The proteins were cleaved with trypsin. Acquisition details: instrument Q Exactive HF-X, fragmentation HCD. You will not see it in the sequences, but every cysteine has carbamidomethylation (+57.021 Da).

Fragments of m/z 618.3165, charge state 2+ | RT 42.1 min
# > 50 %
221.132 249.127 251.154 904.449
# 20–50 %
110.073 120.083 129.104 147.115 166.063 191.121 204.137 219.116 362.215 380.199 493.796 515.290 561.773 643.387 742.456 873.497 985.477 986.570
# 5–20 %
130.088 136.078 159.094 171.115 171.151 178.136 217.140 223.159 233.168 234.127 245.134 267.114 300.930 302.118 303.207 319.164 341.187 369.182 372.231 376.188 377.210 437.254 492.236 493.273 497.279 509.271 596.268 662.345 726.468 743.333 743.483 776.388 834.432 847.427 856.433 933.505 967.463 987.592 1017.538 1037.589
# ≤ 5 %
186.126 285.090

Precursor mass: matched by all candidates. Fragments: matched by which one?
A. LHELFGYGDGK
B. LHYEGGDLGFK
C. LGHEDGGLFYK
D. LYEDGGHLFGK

LHELFGYGDGK, listed as A. b and y ions matched to peaks: 9 for A, 4 for B, 3 for C and 3 for D.

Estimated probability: 0.99
Peak identities:
mz,ion
110.073,imm. H
120.083,imm. F
129.104,y1-H2O
130.088,y1-NH3
136.078,imm. Y
147.115,y1
186.126,y2-H2O
204.137,y2
223.159,a2
251.154,b2
319.164,y3
376.188,y4
380.199,b3
561.773,y10^2
856.433,y8
967.463,y9-H2O
985.477,y9
Further peaks fit a co-eluting peptide: AFIGANGIDTEK (2+, m/z 618.33): b2 219.116, y3 377.210, y4 492.236, y6 662.345, y7 776.388, y8 847.427, y9 904.449, y10 1017.538